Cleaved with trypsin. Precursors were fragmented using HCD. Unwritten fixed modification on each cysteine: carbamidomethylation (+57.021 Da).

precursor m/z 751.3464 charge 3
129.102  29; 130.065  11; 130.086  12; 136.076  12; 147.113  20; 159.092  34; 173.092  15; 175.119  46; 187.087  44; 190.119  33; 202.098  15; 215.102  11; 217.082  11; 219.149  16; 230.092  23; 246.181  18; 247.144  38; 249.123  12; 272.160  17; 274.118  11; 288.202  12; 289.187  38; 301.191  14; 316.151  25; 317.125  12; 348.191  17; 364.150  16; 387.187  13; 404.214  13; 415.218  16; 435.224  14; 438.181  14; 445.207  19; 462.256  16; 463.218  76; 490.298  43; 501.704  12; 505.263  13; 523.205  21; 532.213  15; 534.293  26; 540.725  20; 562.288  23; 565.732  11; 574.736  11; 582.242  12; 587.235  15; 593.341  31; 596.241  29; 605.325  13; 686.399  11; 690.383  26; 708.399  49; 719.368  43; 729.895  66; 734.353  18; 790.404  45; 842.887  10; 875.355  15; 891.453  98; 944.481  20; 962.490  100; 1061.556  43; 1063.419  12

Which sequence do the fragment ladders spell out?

Precursor neutral mass is 2251.017 Da (m/z 751.3464, charge state 3+).

y ions read from the C-terminal end; the starting point is water plus a proton (19.018):
y1 175.119: +156.101 = R
y2 288.202: +113.083 = L/I
y4 490.298: +202.096 = maybe A + M, or T + T; order not shown
y5 605.325: +115.027 = D
y6 719.368: +114.043 = N
y7 790.404: +71.036 = A
y8 891.453: +101.049 = T
y9 962.490: +71.037 = A
y10 1061.556: +99.066 = V
The gap from the last y ion to the whole peptide (MH+) is 1190.47, which corresponds to a gap, not read here

b series (read from the N-terminus; start 1.007, a proton):
b 230.092: +229.085 = maybe D + N; order not shown
b 317.125: +87.033 = S
b 1063.419: +746.294 = a gap, not read here

Joining the ladders at b 1063.419 and y 1061.556: 128.06 = Q

From these steps alone: <gap 229.085>S<gap 746.294>QVATAND<gap 202.096>LR. Mass does not tell L from I, so L stands for either.

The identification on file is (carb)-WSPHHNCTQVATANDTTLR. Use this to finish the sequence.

- (carb)-W: calculated 229.085, observed 229.085
- PHHNC(cam)T: calculated 746.292, observed 746.294
- TT: calculated 202.095, observed 202.096
Total: 2251.019 Da calculated, 2251.017 Da from the precursor.

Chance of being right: 0.99
Peak labels: imm. W = 159.092 | int AT = 173.092 | y1 = 175.119 | a1 = 202.098 | int DT = 217.082 | b1 = 230.092 | int VAT = 272.160 | y2 = 288.202 | b2 = 317.125 | y4 = 490.298 | b8-18(2+) = 523.205 | b8(2+) = 532.213 | b9-18(2+) = 587.235 | b9(2+) = 596.241 | y5 = 605.325 | y6 = 719.368 | y7 = 790.404 | y15-17(2+) = 842.887 | y8 = 891.453 | y9-18 = 944.481 | y9 = 962.490 | y10 = 1061.556 | b8 = 1063.419